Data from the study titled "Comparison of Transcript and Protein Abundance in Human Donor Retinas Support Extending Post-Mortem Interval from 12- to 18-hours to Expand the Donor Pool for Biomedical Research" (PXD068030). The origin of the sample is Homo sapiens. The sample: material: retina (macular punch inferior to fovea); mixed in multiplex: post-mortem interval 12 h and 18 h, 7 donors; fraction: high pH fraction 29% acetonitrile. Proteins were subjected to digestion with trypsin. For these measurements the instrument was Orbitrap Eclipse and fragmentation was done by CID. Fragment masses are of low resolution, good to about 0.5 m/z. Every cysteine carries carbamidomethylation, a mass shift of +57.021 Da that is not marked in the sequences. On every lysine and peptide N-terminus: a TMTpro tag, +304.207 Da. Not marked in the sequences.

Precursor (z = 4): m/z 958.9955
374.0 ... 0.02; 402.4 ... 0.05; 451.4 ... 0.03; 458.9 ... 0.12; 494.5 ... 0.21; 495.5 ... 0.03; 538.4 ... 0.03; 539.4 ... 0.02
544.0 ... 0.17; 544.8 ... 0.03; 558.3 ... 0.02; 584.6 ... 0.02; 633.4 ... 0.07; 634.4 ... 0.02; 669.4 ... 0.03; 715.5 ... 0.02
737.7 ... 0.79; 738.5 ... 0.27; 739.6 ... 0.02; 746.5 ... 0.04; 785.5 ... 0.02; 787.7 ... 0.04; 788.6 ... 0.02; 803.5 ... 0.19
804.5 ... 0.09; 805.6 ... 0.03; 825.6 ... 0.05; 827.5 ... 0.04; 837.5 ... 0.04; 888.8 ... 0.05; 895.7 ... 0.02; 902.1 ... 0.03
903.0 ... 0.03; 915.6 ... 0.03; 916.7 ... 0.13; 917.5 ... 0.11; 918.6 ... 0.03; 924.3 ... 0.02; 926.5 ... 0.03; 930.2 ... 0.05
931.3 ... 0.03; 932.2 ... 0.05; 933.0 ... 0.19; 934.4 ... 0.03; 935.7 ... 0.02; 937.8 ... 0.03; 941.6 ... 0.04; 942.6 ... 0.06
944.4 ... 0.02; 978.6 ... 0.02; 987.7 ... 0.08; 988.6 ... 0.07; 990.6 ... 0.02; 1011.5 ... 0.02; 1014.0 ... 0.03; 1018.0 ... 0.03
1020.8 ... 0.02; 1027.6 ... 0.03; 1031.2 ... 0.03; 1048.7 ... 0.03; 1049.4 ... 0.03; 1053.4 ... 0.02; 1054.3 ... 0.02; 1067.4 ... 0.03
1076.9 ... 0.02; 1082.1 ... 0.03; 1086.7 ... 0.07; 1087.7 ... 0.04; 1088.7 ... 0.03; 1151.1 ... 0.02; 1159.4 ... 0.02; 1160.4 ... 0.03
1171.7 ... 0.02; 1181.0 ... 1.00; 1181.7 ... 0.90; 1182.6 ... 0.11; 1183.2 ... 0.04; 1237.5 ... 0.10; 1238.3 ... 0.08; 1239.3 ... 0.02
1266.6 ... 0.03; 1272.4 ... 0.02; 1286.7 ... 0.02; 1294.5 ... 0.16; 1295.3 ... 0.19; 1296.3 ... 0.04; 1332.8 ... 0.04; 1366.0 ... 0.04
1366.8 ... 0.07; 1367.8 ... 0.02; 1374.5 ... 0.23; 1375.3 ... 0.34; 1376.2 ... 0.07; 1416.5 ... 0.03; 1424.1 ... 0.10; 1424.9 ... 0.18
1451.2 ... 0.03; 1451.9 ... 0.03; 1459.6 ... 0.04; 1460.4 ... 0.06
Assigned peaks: y3 +LYR 451.4, y21 2+ 1181.0, y22 2+ +I 1237.5, y23 2+ +N 1294.5, y24 2+ +C 1374.5, y25 2+ +V 1424.1, b4 633.4, b5 +L 746.5, b6 +G 803.5, b7 +I 916.7, b7 2+ 458.9, b8 +A 987.7, b8 2+ 494.5, b9 +V 1086.7, b9 2+ 544.0, b12 2+ +CNI 737.7, b6-H2O 785.5, b4 iso1 634.4, b6 iso1 804.5, b9 iso1 1087.7
Best match: AAGELGIAVCNIPSAAVEETADSTICHILNLYR
Probability: 0.90
Molecular formula: C159[13C]7H271N43[15N]2O54S2
Theoretical neutral mass: 3831.9460 Da
Share of listed intensity explained: 44%
Backbone bonds with an ion: 10 of 32
Protein match: C-terminal-binding protein 2 (CTBP2, P56545)
Residues: 115-147
Measured neutral mass: 3831.953 Da
Order not fixed by the main ion series: A1-E4, P13-N30, L31-R33